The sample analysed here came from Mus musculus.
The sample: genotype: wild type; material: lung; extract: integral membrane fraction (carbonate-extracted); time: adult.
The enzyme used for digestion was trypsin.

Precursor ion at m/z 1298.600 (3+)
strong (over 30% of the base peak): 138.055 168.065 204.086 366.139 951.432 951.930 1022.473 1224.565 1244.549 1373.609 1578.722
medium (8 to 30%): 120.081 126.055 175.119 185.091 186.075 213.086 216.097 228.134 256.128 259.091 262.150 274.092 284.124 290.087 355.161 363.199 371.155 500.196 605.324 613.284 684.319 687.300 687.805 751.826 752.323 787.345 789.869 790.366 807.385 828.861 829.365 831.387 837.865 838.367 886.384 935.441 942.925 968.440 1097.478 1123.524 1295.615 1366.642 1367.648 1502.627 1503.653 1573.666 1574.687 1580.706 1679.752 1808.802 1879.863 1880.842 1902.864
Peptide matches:
#1 (ac)-AAADELAFHEFEEATNLLAETPDAATTSQSDELTSR - 0.99
PTMs: acetylation on the N-terminus | Calculated monoisotopic mass: 3892.7763 Da | Matched intensity: 75% | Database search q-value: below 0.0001 | Protein match: Protein YIPF2 (Yipf2, Q99LP8) | Taxon: Mus musculus | Measured neutral mass: 3892.778 Da | Order not fixed by the main ion series: A1-A2, N16-L17, P22-D23, S30-D31, E32-L33
Fragment assignments: 120.081 is F immonium; 175.119 is y1; 185.091 is b2; 213.086 is PD internal; 216.097 is TN internal; 228.134 is a3; 256.128 is b3; 259.091 is EE internal; 262.150 is y2; 284.124 is PDA internal; 355.161 is PDAA internal; 363.199 is y3; 371.155 is b4; 500.196 is b5; 605.324 is y5; 613.284 is b6; 684.319 is b7; 687.300 is b12²⁺; 687.805 is b12²⁺ iso1; 751.826 is b13²⁺; 752.323 is b13²⁺ iso1; 787.345 is b14²⁺; 789.869 is y15²⁺; 790.366 is y7-NH3; 807.385 is y7; 828.861 is b15-H2O²⁺; 829.365 is b15-H2O²⁺ iso1; 831.387 is b8; 837.865 is b15²⁺; 838.367 is b15²⁺ iso1; 886.384 is b16-NH3²⁺; 935.441 is y8; 942.925 is b17-NH3²⁺; 951.432 is b17²⁺; 951.930 is b17²⁺ iso1; 968.440 is b9; 1022.473 is y9; 1097.478 is b10; 1123.524 is y10; 1224.565 is y11; 1244.549 is b11; 1295.615 is y12; 1366.642 is y13; 1367.648 is y13 iso1; 1373.609 is b12; 1502.627 is b13; 1573.666 is b14; 1578.722 is y15; 1679.752 is y16; 1808.802 is y17; 1879.863 is y18